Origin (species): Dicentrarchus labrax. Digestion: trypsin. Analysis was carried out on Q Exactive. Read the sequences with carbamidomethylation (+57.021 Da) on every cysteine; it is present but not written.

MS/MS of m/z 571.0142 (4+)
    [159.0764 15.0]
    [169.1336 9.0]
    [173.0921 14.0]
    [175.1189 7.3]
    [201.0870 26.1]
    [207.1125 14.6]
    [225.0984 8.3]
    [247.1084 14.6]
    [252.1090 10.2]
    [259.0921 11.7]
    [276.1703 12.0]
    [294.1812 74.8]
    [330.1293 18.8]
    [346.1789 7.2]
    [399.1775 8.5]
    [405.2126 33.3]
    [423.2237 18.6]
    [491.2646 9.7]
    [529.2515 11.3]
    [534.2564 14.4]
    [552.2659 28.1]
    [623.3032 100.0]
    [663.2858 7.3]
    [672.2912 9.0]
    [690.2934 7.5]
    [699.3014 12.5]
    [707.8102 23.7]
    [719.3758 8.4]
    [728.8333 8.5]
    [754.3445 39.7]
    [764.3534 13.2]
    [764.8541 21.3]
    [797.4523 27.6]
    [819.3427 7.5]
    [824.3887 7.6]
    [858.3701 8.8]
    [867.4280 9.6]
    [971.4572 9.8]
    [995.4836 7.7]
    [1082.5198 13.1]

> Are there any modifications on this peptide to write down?
No modifications to list.

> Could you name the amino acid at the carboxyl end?
That is lysine (K).

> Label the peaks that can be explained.
294.1812	y2
423.2237	y3
552.2659	y4
623.3032	y5
754.3445	y6
867.4280	y7
995.4836	y9
1082.5198	y10
159.0764	b2
819.3427	b7
672.2912	b12++
707.8102	b13++
764.3534	b14++
663.2858	b18+++
276.1703	y2-H2O
405.2126	y3-H2O
534.2564	y4-H2O
699.3014	b13-NH3++
173.0921	int. AE-CO
201.0870	int. AE
225.0984	int. HS
252.1090	int. NH
259.0921	int. EE
330.1293	int. AEE
399.1775	int. FNH
764.8541	b14++ M+1

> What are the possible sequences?
ASFNHFDKDHSGALMAEEFK
Reliability: high, 99%

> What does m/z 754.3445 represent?
The ion at m/z 754.3445 is y6, corresponding to the last 6 residues (MAEEFK), charge 1+.

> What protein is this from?
Actinin alpha 4 (actn4, A0A8C4NQD7), residues 760 to 779.

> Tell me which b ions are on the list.
b2, b7, b12, b13, b14 and b18.